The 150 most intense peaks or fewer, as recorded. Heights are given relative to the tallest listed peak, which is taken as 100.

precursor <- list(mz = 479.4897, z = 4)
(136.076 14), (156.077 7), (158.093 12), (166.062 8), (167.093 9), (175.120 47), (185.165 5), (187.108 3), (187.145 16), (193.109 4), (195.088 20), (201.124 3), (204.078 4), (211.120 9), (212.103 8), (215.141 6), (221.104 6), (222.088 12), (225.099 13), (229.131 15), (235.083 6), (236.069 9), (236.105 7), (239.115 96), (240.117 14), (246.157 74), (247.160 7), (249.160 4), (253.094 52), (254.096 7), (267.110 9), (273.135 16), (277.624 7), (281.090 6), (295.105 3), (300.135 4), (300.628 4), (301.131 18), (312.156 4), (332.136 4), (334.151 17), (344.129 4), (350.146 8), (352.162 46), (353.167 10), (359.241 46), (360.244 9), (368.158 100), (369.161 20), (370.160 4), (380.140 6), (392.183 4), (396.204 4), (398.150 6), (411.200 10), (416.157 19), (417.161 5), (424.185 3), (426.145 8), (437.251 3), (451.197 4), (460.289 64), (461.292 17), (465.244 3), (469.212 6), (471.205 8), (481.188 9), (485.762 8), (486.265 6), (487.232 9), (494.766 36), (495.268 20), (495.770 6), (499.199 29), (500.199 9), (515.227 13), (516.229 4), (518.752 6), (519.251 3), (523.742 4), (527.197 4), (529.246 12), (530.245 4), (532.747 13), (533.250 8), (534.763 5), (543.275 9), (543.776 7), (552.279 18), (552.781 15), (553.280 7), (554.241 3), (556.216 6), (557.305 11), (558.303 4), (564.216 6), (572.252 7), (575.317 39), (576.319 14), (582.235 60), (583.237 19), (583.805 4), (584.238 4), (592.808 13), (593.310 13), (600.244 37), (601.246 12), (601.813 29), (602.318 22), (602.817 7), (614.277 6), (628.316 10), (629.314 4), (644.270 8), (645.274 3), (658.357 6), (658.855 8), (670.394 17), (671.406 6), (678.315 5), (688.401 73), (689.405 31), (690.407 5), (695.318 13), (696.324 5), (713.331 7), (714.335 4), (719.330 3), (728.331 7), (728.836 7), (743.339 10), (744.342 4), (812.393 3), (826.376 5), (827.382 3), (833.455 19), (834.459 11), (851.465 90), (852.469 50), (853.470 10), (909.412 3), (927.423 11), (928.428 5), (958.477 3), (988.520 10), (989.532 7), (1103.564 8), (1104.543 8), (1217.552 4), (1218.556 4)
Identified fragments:
ion	m/z
y1 +R	175.120
y2 +A	246.157
y3 +L	359.241
y4 +T	460.289
y5 +D	575.317
y6 +L	688.401
y7 +Y	851.465
y8 +H	988.520
y8++	494.766
y9++ +D	552.279
y10++ +V	601.813
y11++ +I	658.357
b2 +TH	239.115
b3 +E	368.158
b4 +M	499.199
b5 +T	600.244
b5++	300.628
b6 +I	713.331
b7 +V	812.393
b8 +D	927.423
b9++ +H	532.747
b10++ +Y	614.277
b12++ +LD	728.331
y1-NH3	158.093
y2-NH3	229.131
y5-H2O	557.305
y6-H2O	670.394
y7-H2O	833.455
y8-H2O++	485.762
y9-H2O++	543.275
y10-H2O++	592.808
b2-H2O	221.104
b3-H2O	350.146
b4-H2O	481.188
b5-H2O	582.235
b6-H2O	695.318
b8-H2O	909.412
b9-H2O++	523.742
b12-H2O++	719.330
a2	211.120
a4	471.205
a5	572.252
TI-CO internal	187.145
TI internal	215.141
DH-CO internal	225.099
DH internal	253.094
HE internal	267.110
HY-CO internal	273.135
HY internal	301.131
VDH internal	352.162
HEM-H2O internal	380.140
YLD internal	392.183
HEM internal	398.150
DHY internal	416.157
IVDH internal	465.244
VDHY internal	515.227
DHYL internal	529.246
imm. Y	136.076
b2 isotope	240.117
y2 isotope	247.160
DH internal isotope	254.096
VDH internal isotope	353.167
y3 isotope	360.244
b3 isotope	369.161
b3 2nd isotope	370.160
DHY internal isotope	417.161
y4 isotope	461.292
y8-H2O++ isotope	486.265
y8++ isotope	495.268
y8++ 2nd isotope	495.770
b4 isotope	500.199
VDHY internal isotope	516.229
DHYL internal isotope	530.245
b9++ isotope	533.250
y9-H2O++ isotope	543.776
y9++ isotope	552.781
y9++ 2nd isotope	553.280
y5-H2O isotope	558.303
y5 isotope	576.319
b5-H2O isotope	583.237
b5-H2O 2nd isotope	584.238
y10-H2O++ isotope	593.310
b5 isotope	601.246
y10++ isotope	602.318
y10++ 2nd isotope	602.817
y11++ isotope	658.855
y6 isotope	689.405
y6 2nd isotope	690.407
b6-H2O isotope	696.324
b6 isotope	714.335
b12++ isotope	728.836
y7-H2O isotope	834.459
y7 isotope	852.469
y7 2nd isotope	853.470
b8 isotope	928.428
y8 isotope	989.532
Match: THEMTIVDHYLDTLAR
Conf.: 0.99
Molecular formula: C83H131N23O27S; Precursor mass error: -0.4 ppm; Matched intensity: 84%; Bond coverage: 14 of 15; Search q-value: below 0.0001

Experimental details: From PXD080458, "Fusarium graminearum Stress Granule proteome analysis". The sample is from Fusarium graminearum. Protease used: trypsin. Tandem mass spectra were obtained on Q Exactive.